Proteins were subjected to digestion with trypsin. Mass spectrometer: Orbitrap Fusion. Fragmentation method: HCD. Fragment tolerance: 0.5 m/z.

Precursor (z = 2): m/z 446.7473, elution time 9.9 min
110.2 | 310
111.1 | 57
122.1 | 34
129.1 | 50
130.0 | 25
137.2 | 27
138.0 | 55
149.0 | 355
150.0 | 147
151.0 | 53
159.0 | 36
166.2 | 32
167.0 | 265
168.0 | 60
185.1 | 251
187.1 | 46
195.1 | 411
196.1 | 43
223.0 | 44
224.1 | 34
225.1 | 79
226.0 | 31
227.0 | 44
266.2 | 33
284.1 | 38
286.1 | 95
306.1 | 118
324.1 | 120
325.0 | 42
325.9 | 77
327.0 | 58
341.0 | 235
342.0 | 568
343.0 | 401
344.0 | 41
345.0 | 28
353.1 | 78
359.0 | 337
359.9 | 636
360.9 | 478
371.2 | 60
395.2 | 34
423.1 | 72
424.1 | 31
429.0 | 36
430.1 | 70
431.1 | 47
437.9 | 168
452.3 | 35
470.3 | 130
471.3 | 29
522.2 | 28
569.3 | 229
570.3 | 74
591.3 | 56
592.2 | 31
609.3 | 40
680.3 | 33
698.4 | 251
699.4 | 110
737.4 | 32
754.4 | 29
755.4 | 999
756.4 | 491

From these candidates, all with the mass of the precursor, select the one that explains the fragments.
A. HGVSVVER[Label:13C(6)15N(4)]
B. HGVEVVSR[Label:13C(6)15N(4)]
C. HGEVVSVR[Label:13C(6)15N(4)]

(C)

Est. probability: 0.99
Interpreted peaks:
ion	m/z
a2	167.0
y1	185.1
b2	195.1
y2-H2O	266.2
y2	284.1
b3-H2O	306.1
b3	324.1
y3	371.2
b4	423.1
prec-H2O 2+	437.9
y4-H2O	452.3
y4	470.3
y4 isotope	471.3
b5	522.2
y5	569.3
y5 isotope	570.3
b6-H2O	591.3
b6	609.3
y6	698.4
y6 isotope	699.4
y7-H2O	737.4
y7	755.4
y7 isotope	756.4